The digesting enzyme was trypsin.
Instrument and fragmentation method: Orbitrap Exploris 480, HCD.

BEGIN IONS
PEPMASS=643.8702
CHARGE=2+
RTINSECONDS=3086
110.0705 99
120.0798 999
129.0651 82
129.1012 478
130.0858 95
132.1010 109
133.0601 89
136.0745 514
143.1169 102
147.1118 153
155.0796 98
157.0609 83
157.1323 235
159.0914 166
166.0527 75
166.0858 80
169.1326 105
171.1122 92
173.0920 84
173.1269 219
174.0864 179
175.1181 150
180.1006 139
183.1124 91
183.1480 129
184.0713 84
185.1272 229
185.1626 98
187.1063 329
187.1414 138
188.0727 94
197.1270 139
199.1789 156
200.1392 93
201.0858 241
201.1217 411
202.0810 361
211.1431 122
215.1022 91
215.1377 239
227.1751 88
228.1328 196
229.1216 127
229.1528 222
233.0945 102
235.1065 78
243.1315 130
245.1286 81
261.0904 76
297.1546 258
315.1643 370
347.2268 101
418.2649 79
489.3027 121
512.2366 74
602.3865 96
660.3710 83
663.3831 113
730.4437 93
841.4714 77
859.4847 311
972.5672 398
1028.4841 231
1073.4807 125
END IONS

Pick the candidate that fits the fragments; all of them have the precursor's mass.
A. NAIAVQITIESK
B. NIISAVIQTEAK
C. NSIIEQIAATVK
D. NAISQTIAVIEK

Option C: NSIIEQIAATVK.

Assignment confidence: 99%
Ions assigned:
129.1012: y1-H2O
130.0858: y1-NH3
147.1118: y1
174.0864: a2
184.0713: b2-H2O
202.0810: b2
229.1528: y2-NH3
297.1546: b3-H2O
315.1643: b3
347.2268: y3
418.2649: y4
489.3027: y5
602.3865: y6
730.4437: y7
841.4714: y8-H2O
859.4847: y8
972.5672: y9